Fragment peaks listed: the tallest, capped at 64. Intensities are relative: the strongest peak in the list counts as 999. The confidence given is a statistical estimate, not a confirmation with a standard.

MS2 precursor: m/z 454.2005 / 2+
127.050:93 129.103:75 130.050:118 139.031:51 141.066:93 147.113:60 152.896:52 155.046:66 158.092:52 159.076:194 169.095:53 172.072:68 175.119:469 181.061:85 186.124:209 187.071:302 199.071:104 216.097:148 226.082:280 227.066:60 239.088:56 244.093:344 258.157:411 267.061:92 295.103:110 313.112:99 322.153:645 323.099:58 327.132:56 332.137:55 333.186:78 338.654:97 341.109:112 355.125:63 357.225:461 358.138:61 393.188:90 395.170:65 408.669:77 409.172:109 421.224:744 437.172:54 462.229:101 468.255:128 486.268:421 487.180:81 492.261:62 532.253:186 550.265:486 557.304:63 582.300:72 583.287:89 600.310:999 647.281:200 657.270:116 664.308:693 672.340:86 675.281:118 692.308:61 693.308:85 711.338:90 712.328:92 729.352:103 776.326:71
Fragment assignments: y5-64 600.310, y3 421.224, y5 664.308, y2 322.153, y4 550.265, y1 175.119, y3-64 357.225, y4-64 486.268, y2-64 258.157, b3 244.093, int GE 187.071, b3-18 226.082, y5-17 647.281, int GE-28 159.076, y4-18 532.253, a3 216.097, b4-17 341.109, y6-64 729.352, b5 487.180, y6-17 776.326, b4 358.138, y1-17 158.092
First choice: GGENEVM[+15.9949]R [0.99]
PTMs: oxidation on M7; Formula: C34H58N12O15S; Mass error: -0.1 ppm; Backbone bonds with an ion: 5 of 7; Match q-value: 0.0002; Neutral mass: 906.386 Da

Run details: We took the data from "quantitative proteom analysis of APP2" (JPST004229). Derived from Arabidopsis thaliana. The study examines how Rubisco large subunit (RbcL) in Arabidopsis is processed at its N-terminus by chloroplast aminopeptidases (MetAP1C, AMPP2) and the acetyltransferase GNAT7. It asks how disrupting this pathway affects Rubisco assembly, stimulation and stability. This dataset is a quantitative proteome analysis related to AMPP2. For digestion, trypsin was used. Fragmentation by HCD; spectra measured on Orbitrap Exploris 480.